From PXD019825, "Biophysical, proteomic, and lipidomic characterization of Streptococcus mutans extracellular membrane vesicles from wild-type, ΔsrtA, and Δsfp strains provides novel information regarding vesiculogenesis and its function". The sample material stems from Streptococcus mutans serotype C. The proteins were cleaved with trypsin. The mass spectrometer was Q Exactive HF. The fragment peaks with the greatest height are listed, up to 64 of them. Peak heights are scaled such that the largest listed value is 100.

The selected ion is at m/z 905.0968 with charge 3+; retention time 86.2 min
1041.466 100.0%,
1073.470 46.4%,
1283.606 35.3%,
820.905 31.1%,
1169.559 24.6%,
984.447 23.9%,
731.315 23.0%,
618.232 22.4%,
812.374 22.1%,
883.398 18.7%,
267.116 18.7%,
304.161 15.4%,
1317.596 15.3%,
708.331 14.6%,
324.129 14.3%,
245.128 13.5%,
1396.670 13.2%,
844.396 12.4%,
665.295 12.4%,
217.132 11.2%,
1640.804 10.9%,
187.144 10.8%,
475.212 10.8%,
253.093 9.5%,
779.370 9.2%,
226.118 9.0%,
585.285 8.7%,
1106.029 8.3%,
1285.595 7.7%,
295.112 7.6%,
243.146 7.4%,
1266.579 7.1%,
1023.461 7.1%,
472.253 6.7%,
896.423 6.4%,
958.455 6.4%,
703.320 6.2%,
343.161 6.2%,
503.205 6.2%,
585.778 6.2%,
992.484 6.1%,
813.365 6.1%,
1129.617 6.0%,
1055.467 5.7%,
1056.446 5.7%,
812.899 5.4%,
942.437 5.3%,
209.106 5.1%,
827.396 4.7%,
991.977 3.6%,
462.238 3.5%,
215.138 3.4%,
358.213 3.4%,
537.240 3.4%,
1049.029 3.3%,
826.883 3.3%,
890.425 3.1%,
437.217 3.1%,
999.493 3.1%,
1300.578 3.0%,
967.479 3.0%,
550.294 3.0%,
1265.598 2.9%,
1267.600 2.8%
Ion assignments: 304.161 = y2 +ER; 665.295 = y5 +TME; 883.398 = y7 +AF; 984.447 = y8 +T; 1041.466 = y9 +G; 1169.559 = y10 +K; 585.285 = y10 2+; 1283.606 = y11 +N; 1396.670 = y12 +L; 1640.804 = y14 +PF; 820.905 = y14 2+; 991.977 = y17 2+ +LND; 1106.029 = y19 2+ +DI; 295.112 = b2 +MY; 503.205 = b4 +AH; 618.232 = b5 +D; 731.315 = b6 +I; 844.396 = b7 +L; 958.455 = b8 +N; 1073.470 = b9 +D; 537.240 = b9 2+; 1317.596 = b11 +PF; 1023.461 = y9-H2O; 1265.598 = y11-H2O; 1266.579 = y11-NH3; 1055.467 = b9-H2O; 1056.446 = b9-NH3; 1300.578 = b11-NH3; 267.116 = a2; 475.212 = a4; 703.320 = a6; 217.132 = internal-PF-CO; 243.146 = internal-NK; 245.128 = internal-PF; 253.093 = internal-HD; 324.129 = internal-AHD; 343.161 = internal-LND; 358.213 = internal-PFL; 437.217 = internal-AHDI; 472.253 = internal-PFLN; 992.484 = y17 2+ isotope
Top hit: MYAHDILNDPFLNKGTAFTMEER - 0.99
Monoisotopic mass: 2712.2676 Da
Precursor error: +0.4 ppm
Backbone bonds with an ion: 15 of 22
Source protein: Malolactic enzyme (IGS65_008360, A0AAX1K1Q5)
Location: 1-23
Protein's organism: Streptococcus mutans
Observed mass: 2712.269 Da
Order not shown by the fragments: M1-Y2, A3-H4, P10-F11, A17-F18, T19-E21, E22-R23